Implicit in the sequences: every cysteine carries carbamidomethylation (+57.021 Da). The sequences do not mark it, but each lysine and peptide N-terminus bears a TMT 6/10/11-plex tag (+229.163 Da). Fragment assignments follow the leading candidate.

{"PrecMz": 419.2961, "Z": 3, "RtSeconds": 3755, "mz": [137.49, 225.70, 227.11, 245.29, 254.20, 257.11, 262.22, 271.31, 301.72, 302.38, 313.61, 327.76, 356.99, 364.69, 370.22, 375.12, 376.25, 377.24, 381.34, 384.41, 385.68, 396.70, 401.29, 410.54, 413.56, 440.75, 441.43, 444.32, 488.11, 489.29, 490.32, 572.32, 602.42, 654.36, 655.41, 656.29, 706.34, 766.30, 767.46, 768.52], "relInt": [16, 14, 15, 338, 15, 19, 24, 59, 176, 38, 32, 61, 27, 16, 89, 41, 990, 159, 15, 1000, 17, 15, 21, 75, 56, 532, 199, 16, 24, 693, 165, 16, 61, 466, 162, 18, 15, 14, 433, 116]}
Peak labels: 245.29 -> y2++, 301.72 -> y3++, 327.76 -> b4++, 375.12 -> b5-H2O++, 376.25 -> y1, 377.24 -> y1 13C, 384.41 -> b5++, 413.56 -> prec-H2O+++, 440.75 -> b6++, 489.29 -> y2, 490.32 -> y2 13C, 602.42 -> y3, 654.36 -> b4, 655.41 -> b4 13C, 767.46 -> b5, 768.52 -> b5 13C
Possible identities:
  LTPLILK | more likely than not, 70%
  another sequence or form | less likely, 30%

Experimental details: Organism(s): Homo sapiens. Experimental condition: material: cells (streptavidin-enriched proximity-labeled proteins); genotype: doxycycline-inducible AT1R-APEX overexpression; extract: biotin-streptavidin enrichment; method: TMT multiplexed labeling, Orbitrap. Proteolysis: trypsin. Note that fragmentation was by CID. Fragment m/z values are accurate only to about 0.5.